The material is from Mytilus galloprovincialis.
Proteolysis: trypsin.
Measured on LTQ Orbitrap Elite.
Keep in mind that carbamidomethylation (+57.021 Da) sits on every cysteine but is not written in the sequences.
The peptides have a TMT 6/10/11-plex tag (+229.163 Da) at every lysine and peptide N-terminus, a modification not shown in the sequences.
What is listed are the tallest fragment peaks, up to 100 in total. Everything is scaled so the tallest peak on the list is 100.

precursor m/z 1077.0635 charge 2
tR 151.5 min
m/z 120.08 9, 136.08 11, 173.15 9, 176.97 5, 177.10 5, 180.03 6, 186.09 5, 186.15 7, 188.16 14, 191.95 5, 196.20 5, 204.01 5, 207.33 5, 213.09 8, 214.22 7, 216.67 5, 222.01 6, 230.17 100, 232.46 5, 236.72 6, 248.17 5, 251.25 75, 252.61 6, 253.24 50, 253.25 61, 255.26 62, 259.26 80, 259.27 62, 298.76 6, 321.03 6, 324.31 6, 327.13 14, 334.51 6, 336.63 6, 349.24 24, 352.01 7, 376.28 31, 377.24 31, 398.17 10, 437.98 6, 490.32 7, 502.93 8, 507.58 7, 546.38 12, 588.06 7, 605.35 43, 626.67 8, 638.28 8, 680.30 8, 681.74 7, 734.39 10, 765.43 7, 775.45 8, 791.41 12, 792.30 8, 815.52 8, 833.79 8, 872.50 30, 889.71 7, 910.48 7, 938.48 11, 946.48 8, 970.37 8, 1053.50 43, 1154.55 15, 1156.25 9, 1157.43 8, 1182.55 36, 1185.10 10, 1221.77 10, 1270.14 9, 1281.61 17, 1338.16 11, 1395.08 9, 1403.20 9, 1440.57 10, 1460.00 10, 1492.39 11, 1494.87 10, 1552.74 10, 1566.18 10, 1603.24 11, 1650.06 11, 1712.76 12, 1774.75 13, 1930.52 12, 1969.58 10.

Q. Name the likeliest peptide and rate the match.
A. FLDEGFDEVPDNAVK (99%)

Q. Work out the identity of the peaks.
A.
230.17 cleaved tag
605.35 b3
1053.50 b7
1182.55 b8
377.24 b1
376.28 y1
872.50 y6
349.24 a1
1281.61 b9
1154.55 a8
327.13 int(PDN)
546.38 y3
791.41 b5
938.48 b6
398.17 int(PDNA)
734.39 b4
120.08 immonium F
775.45 y5
490.32 b2

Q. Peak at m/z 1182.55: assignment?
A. The peak at m/z 1182.55 is the ion b8, which here means the first 8 residues (FLDEGFDE), charge 1+.

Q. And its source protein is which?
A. Cytochrome c oxidase assembly factor 3 mitochondrial coiled-coil domain-containing protein (MGAL_10B022620, A0A8B6F180), residues 90 to 104.

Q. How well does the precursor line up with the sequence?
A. m/z (calc) = 1077.0620; error = +1.4 ppm.